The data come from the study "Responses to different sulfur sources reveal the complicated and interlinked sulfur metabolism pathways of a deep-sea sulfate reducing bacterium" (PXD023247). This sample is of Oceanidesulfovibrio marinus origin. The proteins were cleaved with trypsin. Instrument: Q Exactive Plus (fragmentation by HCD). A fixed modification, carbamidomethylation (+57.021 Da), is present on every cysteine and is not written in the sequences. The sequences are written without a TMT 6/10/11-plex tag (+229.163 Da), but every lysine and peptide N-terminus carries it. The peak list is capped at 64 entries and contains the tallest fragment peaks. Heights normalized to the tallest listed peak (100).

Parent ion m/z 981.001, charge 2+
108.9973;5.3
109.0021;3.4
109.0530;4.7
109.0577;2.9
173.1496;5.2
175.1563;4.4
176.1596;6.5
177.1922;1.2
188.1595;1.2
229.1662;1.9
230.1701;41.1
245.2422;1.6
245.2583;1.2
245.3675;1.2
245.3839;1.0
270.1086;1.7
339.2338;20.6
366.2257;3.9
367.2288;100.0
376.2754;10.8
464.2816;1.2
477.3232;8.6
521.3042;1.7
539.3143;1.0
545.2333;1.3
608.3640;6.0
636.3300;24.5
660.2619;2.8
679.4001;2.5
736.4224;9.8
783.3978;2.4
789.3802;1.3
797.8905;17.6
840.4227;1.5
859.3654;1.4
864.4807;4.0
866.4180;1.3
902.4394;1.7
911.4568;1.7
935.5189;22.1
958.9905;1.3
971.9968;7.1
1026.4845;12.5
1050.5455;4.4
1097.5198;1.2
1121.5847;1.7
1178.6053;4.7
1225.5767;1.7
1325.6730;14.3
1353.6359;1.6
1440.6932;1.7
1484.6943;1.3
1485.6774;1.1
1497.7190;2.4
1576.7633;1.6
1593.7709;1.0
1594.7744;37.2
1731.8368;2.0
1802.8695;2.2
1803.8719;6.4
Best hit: HPGDFGADAQGAMTK (firm)
Mods: only the fixed ones
Formula: C79[13C]8H135N21[15N]2O26S
Calculated mass: 1959.9878 Da
Matched intensity: 84%
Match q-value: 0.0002
From protein: Myoglobin (MB, P68082)
Protein positions: 120-134
Observed mass: 1959.987 Da
Order not fixed by the main ion series: none
Marked peaks:
whole tag: 230.1701
int(PGD): 270.1086
a1: 339.2338
b1: 367.2288
y1: 376.2754
b2: 464.2816
y2: 477.3232
b3: 521.3042
int(PGDFGA): 545.2333
y3: 608.3640
b4: 636.3300
y4: 679.4001
y5: 736.4224
b5: 783.3978
y14-NH3 2+: 789.3802
y14 2+: 797.8905
b6: 840.4227
y6: 864.4807
b7: 911.4568
y7: 935.5189
prec-H2O 2+: 971.9968
b8: 1026.4845
y8: 1050.5455
b9: 1097.5198
y9: 1121.5847
y10: 1178.6053
b10: 1225.5767
y11: 1325.6730
b12: 1353.6359
y12: 1440.6932
y13: 1497.7190
y14-H2O: 1576.7633
y14: 1594.7744